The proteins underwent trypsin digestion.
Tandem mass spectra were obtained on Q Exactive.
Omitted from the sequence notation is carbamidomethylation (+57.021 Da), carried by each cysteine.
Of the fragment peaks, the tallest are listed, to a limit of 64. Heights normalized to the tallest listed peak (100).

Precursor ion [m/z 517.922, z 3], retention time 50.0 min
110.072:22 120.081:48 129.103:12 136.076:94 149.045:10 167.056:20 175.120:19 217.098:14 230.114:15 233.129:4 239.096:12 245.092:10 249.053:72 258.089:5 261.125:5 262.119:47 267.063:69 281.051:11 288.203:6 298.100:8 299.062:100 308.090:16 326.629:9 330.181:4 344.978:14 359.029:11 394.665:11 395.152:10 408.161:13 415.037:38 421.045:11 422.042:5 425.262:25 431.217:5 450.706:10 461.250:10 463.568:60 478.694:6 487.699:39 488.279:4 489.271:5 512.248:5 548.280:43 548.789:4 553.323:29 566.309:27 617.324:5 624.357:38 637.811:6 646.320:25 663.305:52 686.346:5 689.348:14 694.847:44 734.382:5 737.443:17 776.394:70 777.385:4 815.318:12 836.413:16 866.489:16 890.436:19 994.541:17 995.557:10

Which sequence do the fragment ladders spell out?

Precursor m/z = 517.922, charge = 3+, neutral mass = 1550.744 Da.

Start at 19.018 (water plus a proton) and follow the y series from the C-terminus:
y1 175.120: +156.102 = R
y2 288.203: +113.083 = L/I
y3 425.262: +137.059 = H
y4 553.323: +128.061 = Q
y5 624.357: +71.034 = A
y6 737.443: +113.086 = L/I
y7 866.489: +129.046 = E
y8 994.541: +128.052 = Q
End of the y ladder to MH+: 557.21 = a stretch that the mass alone does not identify

b series, reading in from the N-terminus, initial value a proton (1.007):
b2 261.125: +260.118 = a gap that could be L/I + M(+15.99), or P + Y
b(n) 815.318: +554.193 = a stretch that the mass alone does not identify

From b 261.125, y 994.541 and the neutral mass: 297.09 = a gap that could be C(+57.02) + H

Reading, N- to C-terminus: [260.118][297.09]QELAQHLR (unresolved stretches are given as masses). Read L as L or I.

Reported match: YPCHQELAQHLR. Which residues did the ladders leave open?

YP accounts for the 260.118 gap (calc. 260.116).
C(+57.02)H accounts for the 297.09 gap (calc. 297.090).
The peptide's calculated mass is 1550.741 Da.

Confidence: confident
Peak labels: 136.076: imm(Y), 463.568: y11+++, 694.847: y11++, 624.357: y5, 553.323: y4, 566.309: y9++, 425.262: y3, 646.320: y10++, 110.072: imm(H), 175.120: y1, 994.541: y8, 737.443: y6, 866.489: y7, 408.161: b6++, 815.318: b6, 395.152: internal-PCH, 288.203: y2, 637.811: y10-NH3++, 512.248: prec-NH3+++, 261.125: b2, 431.217: y10+++, 233.129: a2